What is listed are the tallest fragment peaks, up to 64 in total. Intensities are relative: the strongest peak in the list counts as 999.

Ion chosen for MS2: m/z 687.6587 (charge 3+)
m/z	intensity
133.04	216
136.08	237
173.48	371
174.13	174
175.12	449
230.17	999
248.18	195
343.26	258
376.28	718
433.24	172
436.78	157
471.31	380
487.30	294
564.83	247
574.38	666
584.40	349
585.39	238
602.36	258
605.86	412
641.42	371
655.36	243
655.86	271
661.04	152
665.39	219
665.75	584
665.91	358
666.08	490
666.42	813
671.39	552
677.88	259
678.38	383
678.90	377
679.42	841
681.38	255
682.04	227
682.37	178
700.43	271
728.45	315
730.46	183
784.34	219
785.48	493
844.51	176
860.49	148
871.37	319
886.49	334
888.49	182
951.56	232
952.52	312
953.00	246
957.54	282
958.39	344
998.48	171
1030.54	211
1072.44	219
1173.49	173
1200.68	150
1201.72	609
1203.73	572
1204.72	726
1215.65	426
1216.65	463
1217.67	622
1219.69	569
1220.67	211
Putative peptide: [TMT6plex]-AGLIGSC[Carbamidomethyl]TNSSYEDMAR [0.99]
Modified residues: a TMT 6/10/11-plex tag on the N-terminus and carbamidomethylation on C7
Chemical formula: C81[13C]4H138N23[15N]O31S2
Monoisotopic mass: 2059.9506 Da
Precursor mass error: +1.8 ppm
Bond coverage: 10 of 16
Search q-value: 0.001
Protein: Aconitate hydratase, mitochondrial (CHLRE_01g042750v5, A0A2K3E7I5)
Location: 420-436
Species: Chlamydomonas reinhardtii
Neutral mass: 2059.954 Da
Residues whose order the peaks leave open: A1-L3, Y12-A16
Peak annotations: 133.04 imm. C(cam), 136.08 imm. Y, 175.12 y1, 230.17 intact tag, 471.31 b3, 584.40 b4, 641.42 b5, 728.45 b6, 784.34 y6, 860.49 a7, 871.37 y7, 888.49 b7, 958.39 y8, 1072.44 y9, 1173.49 y10

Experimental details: Biological source: Chlamydomonas reinhardtii. Recorded for this sample: material: extracellular vesicles from culture medium. Proteolysis: trypsin. How were the spectra acquired? On Orbitrap Fusion, using HCD.